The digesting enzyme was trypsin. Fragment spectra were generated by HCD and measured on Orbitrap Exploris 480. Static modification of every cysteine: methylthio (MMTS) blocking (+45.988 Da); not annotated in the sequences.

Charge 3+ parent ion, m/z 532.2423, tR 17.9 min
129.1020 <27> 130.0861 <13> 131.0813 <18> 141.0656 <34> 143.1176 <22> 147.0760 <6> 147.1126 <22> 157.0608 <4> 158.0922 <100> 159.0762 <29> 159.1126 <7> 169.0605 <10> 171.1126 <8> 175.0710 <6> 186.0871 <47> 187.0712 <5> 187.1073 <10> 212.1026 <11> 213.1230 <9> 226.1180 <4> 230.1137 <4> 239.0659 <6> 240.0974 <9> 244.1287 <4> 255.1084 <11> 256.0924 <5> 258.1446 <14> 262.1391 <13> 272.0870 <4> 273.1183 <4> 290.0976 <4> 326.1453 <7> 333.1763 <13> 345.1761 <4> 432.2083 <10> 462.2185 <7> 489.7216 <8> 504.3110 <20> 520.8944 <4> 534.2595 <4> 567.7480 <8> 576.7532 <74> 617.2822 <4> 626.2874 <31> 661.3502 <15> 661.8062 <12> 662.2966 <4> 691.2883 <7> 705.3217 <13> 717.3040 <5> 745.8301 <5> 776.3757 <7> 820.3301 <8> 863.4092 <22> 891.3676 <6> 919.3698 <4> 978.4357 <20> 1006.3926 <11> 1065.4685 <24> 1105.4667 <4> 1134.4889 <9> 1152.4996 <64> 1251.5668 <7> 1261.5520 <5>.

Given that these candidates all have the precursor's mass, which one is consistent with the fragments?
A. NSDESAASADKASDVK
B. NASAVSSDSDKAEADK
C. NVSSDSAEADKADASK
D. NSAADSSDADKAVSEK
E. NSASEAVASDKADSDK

NASAVSSDSDKAEADK, choice B.

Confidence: 99%
Ions assigned: 147.1126 y(1), 262.1391 y(2), 333.1763 y(3), 462.2185 y(4), 661.3502 y(6), 776.3757 y(7), 863.4092 y(8), 432.2083 y(8)++, 978.4357 y(9), 489.7216 y(9)++, 1065.4685 y(10), 1152.4996 y(11), 576.7532 y(11)++, 1251.5668 y(12), 626.2874 y(12)++, 661.8062 y(13)++, 705.3217 y(14)++, 186.0871 b(2), 273.1183 b(3), 617.2822 b(7), 129.1020 y(1)-H2O, 130.0861 y(1)-NH3, 244.1287 y(2)-H2O, 1134.4889 y(11)-H2O, 567.7480 y(11)-H2O++, 169.0605 b(2)-NH3, 255.1084 b(3)-H2O, 256.0924 b(3)-NH3, 326.1453 b(4)-H2O, 158.0922 a(2), 131.0813 int AS-CO, 141.0656 int AS-H2O, 143.1176 int AV-CO, 147.0760 int SS-CO, 157.0608 int SS-H2O, 159.0762 int AS, 159.1126 int VS-CO, 171.1126 int AV, 175.0710 int SS, 187.0712 int AD, 187.1073 int VS, 212.1026 int ASA-H2O, 230.1137 int ASA, 258.1446 int SAV, 272.0870 int SSD-H2O, 290.0976 int SSD, 345.1761 int SAVS